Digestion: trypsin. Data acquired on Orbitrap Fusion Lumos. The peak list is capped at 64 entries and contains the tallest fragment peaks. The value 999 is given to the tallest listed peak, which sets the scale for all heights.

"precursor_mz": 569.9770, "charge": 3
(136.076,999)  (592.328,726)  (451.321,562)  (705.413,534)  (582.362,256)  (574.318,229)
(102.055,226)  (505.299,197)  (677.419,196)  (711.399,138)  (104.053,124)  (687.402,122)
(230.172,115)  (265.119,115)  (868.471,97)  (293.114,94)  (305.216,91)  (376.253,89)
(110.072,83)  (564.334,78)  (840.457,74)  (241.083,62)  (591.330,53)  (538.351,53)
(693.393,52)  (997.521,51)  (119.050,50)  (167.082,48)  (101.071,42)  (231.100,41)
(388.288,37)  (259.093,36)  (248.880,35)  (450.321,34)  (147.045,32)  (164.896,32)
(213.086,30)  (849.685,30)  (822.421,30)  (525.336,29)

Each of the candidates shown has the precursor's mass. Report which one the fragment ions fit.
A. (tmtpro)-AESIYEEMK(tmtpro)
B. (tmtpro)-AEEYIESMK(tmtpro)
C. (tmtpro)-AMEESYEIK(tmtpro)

Answer: A
Compare the matched b and y ions: 10 for A, 4 for B and 2 for C.

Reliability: 99%
Peak labels:
136.076 immonium Y
592.328 b_3
451.321 y_1
705.413 b_4
582.362 y_2
574.318 b_3-H2O
102.055 immonium E
505.299 b_2
677.419 a_4
711.399 y_3
104.053 immonium M
687.402 b_4-H2O
265.119 internal YE-CO
868.471 b_5
293.114 internal YE
305.216 cleaved tag
376.253 b_1
564.334 a_3
840.457 y_4
241.083 internal EE-H2O
693.393 y_3-H2O
997.521 b_6
231.100 internal EE-CO
259.093 internal EE